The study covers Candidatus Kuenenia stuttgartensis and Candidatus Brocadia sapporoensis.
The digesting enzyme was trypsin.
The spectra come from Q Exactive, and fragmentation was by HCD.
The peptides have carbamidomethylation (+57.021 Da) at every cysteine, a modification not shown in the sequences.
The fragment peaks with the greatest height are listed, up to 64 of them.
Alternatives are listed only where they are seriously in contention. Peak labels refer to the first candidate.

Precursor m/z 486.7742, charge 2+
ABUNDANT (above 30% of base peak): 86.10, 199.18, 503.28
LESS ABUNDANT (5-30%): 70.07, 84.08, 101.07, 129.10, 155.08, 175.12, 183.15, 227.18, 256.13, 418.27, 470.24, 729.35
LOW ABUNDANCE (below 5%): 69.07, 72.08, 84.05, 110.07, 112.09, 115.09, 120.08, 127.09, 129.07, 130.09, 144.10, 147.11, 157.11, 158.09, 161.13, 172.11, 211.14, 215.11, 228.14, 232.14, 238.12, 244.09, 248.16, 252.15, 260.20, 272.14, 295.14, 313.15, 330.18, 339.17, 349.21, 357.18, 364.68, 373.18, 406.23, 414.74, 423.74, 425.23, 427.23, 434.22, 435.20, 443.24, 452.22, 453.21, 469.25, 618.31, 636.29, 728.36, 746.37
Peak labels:
y(1) +K 147.11
y(2) +T 248.16
y(3) +T 349.21
y(4) +G 406.23
y(5) +P 503.28
y(5)++ 252.15
y(6) +D 618.31
y(7) +Q 746.37
b(2) +II 227.18
y(1)-H2O 129.10
y(1)-NH3 130.09
y(7)-H2O 728.36
y(7)-NH3 729.35
y(7)-H2O++ 364.68
a(2) 199.18
internal PG-CO 127.09
internal PG 155.08
internal PGT-H2O 238.12
internal QD 244.09
internal PGT 256.13
internal IQD 357.18
immonium P 70.07
immonium Q-NH3 84.05
immonium K-NH3 84.08
immonium L/I 86.10
immonium Q 101.07
Hits: {"IIQDPGTTK": "firm"}
Theoretical neutral mass: 971.5288 Da
Intensity explained: 71%
Backbone bonds with an ion: 7 of 8
Source protein: Large ribosomal subunit protein bL31 (RPL31, Q1Q232)
Position in protein: 68-76
Protein's organism: Kuenenia stuttgartiensis